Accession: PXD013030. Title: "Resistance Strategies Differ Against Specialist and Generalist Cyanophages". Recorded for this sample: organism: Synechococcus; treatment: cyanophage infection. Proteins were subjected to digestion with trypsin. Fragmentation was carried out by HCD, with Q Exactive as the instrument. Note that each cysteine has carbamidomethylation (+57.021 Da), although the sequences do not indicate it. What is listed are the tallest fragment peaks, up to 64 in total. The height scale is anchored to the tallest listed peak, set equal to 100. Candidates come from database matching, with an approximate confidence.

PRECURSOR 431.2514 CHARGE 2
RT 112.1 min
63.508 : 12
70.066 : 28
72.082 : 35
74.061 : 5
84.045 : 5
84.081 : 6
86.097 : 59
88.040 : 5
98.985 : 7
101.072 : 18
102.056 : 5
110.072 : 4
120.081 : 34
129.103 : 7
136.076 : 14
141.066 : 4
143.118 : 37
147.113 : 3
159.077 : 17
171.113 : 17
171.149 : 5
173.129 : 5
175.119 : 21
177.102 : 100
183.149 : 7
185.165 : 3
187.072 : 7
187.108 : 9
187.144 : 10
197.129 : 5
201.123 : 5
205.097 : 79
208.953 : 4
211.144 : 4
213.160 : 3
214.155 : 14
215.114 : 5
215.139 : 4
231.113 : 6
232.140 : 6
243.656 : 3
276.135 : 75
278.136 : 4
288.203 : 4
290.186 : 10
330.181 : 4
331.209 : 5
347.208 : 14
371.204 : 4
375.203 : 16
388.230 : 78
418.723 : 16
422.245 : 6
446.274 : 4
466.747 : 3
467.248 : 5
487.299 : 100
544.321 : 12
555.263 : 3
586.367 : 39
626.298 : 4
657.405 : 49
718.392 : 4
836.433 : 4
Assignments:
y1 175.119
y2 232.140
y3 331.209
y4 388.230
y5 487.299
y6 586.367
y7 657.405
b2 205.097
b3 276.135
b4 375.203
y2-NH3 215.114
y4-NH3 371.204
a2 177.102
a4 347.208
p-H2O(2+) 422.245
int(AV-CO) 143.118
int(AV) 171.113
imm V 72.082
imm F 120.081
Top candidate: GFAVVGVGR (very high, 99%)
Elemental formula: C39H64N12O10
Theoretical neutral mass: 860.4868 Da
Matched intensity: 66%
Cleavages seen: 7 of 8
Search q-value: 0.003
Peptide ends: one end was not made by the enzyme
Order not shown by the fragments: G1-F2